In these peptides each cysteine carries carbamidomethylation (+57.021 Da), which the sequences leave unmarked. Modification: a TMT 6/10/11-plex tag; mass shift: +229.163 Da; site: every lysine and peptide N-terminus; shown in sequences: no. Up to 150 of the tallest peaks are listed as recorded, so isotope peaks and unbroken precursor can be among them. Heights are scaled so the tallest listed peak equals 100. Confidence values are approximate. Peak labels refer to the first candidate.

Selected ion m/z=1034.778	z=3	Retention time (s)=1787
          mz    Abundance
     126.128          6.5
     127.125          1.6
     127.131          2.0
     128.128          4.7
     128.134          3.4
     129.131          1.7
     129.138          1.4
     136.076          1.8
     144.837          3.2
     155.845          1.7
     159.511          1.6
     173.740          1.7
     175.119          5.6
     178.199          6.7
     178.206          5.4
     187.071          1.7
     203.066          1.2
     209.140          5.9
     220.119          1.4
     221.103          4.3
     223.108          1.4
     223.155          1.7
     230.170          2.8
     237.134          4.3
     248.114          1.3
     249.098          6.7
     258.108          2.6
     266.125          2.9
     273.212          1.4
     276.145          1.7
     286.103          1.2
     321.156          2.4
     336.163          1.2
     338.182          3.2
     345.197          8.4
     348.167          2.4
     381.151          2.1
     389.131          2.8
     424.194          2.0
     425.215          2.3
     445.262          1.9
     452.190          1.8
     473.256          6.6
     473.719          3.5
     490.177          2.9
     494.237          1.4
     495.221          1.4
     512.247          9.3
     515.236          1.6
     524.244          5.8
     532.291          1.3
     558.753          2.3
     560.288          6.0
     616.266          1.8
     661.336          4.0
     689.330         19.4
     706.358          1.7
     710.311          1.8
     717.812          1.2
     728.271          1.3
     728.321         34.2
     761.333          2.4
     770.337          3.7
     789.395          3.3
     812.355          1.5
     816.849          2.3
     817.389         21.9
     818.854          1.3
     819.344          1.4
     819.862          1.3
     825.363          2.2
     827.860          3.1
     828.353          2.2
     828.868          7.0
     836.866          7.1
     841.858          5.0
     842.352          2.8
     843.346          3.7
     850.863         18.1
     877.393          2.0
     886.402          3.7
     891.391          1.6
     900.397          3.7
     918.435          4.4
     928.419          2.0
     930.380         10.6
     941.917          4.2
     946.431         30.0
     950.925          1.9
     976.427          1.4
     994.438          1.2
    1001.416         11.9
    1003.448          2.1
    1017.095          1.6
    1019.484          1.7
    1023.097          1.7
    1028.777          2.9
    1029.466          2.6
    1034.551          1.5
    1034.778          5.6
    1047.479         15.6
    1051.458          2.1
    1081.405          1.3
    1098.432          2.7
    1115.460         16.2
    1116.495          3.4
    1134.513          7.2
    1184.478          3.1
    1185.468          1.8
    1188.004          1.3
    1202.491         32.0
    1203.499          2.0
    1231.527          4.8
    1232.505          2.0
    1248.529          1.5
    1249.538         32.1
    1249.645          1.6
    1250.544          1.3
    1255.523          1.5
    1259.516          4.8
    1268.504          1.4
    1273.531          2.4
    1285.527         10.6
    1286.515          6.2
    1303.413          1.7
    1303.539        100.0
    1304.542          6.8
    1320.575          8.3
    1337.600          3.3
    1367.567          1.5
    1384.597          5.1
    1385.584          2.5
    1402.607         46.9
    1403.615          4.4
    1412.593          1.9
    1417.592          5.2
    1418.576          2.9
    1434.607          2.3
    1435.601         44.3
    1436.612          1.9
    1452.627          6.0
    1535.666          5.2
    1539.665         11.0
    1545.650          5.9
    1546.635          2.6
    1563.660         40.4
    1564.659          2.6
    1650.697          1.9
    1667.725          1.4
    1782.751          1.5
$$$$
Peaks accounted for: 175.119 (y1); 338.182 (y2); 425.215 (y3); 512.247 (y4); 728.321 (y6); 843.346 (y7); 930.380 (y8); 1001.416 (y9); 1115.460 (y10); 1202.491 (y11); 1303.539 (y12); 1402.607 (y13); 1539.665 (y14); 770.337 (y14 2+); 1667.725 (y15); 1782.751 (y16); 345.197 (b1); 473.256 (b2); 560.288 (b3); 689.330 (b4); 817.389 (b5); 946.431 (b6); 1047.479 (b7); 1134.513 (b8); 1249.538 (b9); 1320.575 (b10); 1435.601 (b11); 1563.660 (b12); 850.863 (b13 2+); 900.397 (b14 2+); 950.925 (b15 2+); 994.438 (b16 2+); 1051.458 (b17 2+); 1188.004 (b20 2+); 1231.527 (b21 2+); 321.156 (y2-NH3); 494.237 (y4-H2O); 495.221 (y4-NH3); 248.114 (y4-NH3 2+); 710.311 (y6-H2O); 1098.432 (y10-NH3); 1184.478 (y11-H2O); 1285.527 (y12-H2O); 1286.515 (y12-NH3); 1384.597 (y13-H2O); 761.333 (y14-H2O 2+); 1650.697 (y15-NH3); 825.363 (y15-H2O 2+); 928.419 (b6-H2O); 1029.466 (b7-H2O); 1116.495 (b8-H2O); 1232.505 (b9-NH3); 1417.592 (b11-H2O); 1418.576 (b11-NH3); 1545.650 (b12-H2O); 841.858 (b13-H2O 2+); 891.391 (b14-H2O 2+); 941.917 (b15-H2O 2+); 445.262 (a2); 532.291 (a3); 661.336 (a4); 789.395 (a5); 918.435 (a6); 1019.484 (a7); 1535.666 (a12); 1028.777 (prec-H2O 3+); 1034.778 (prec 3+); 187.071 (internal-DA); 203.066 (internal-SD); 209.140 (internal-HV-CO); 237.134 (internal-HV); 258.108 (internal-EQ); 266.125 (internal-QH); 381.151 (internal-DQH); 389.131 (internal-SDAD); 452.190 (internal-ADQH); 136.076 (Imm-Y); 230.170 (intact tag); 126.128 (tag reporter); 127.125 (tag reporter); 127.131 (tag reporter); 128.128 (tag reporter); 128.134 (tag reporter); 129.131 (tag reporter); 129.138 (tag reporter); 842.352 (b13-H2O 2+ iso1); 1203.499 (y11 iso1); 1250.544 (b9 iso1); 1304.542 (y12 iso1); 1403.615 (y13 iso1); 1436.612 (b11 iso1); 1564.659 (b12 iso1)
Proposed sequence: DQSEQETSDADQHVTSNASDSESSYR
Posterior probability: 0.99
Modifications: only the fixed ones | Chemical formula: C119[13C]4H189N36[15N]O57 | Monoisotopic mass: 3101.3133 Da | Share of listed intensity explained: 84% | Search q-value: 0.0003 | Order not fixed by the main ion series: none

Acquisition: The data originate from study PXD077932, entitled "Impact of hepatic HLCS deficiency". The material is from Mus musculus. Sample details: run type: fraction series; material: liver; genotype: Hlcs floxed; time: 24 h fasted; tmt mix: eGFP-injected control and iCre-injected Hlcs liver knockout; fraction: 8. Protease for the digest: trypsin. The peptide ions were fragmented by HCD; the mass spectrometer was Orbitrap Fusion Lumos.